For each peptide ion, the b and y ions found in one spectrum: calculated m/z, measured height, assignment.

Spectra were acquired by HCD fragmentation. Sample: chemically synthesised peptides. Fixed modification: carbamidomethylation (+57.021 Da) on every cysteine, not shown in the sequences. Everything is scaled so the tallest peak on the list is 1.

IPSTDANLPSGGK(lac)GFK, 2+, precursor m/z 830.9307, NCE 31
849.446;1.00 (y8)
774.389;0.34 (y15++)
812.415;0.24 (b8)
147.113;0.23 (y1)
1147.611;0.21 (y11)
514.251;0.21 (b5)
699.331;0.17 (b7)
585.288;0.17 (b6)
1262.638;0.16 (y12)
351.203;0.15 (y3)
1076.573;0.14 (y10)
962.531;0.11 (y9)
1450.717;0.09 (y14)
752.394;0.09 (y7)
211.144;0.09 (b2)
574.309;0.08 (y11++)
725.862;0.08 (y14++)
298.176;0.07 (b3)
608.340;0.04 (y5)
1363.685;0.03 (y13)
665.362;0.03 (y6)
399.224;0.03 (b4)
1110.543;0.02 (b12)
1514.749;0.02 (b15)
294.181;0.02 (y2)
1310.659;0.01 (b13)
1053.521;0.01 (b11)
682.346;0.01 (y13++)

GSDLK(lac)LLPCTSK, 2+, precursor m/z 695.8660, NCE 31
147.113;1.00 (y1)
260.088;0.23 (b3)
145.061;0.20 (b2)
686.372;0.16 (b6)
573.288;0.15 (b5)
234.145;0.14 (y2)
335.193;0.13 (y3)
705.360;0.08 (y6)
799.456;0.08 (b7)
528.773;0.06 (b9++)
1333.703;0.04 (y11)
495.223;0.02 (y4)
409.726;0.01 (y7++)

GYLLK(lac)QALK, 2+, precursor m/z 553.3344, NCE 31
772.493;1.00 (y6)
659.409;0.99 (y5)
221.092;0.92 (b2)
147.113;0.71 (y1)
885.577;0.60 (y7)
334.176;0.60 (b3)
260.197;0.37 (y2)
459.293;0.20 (y4)
331.234;0.17 (y3)
443.292;0.16 (y7++)
386.750;0.12 (y6++)
447.260;0.10 (b4)
324.192;0.02 (b5++)
846.472;0.02 (b7)
775.435;0.01 (b6)
959.556;0.01 (b8)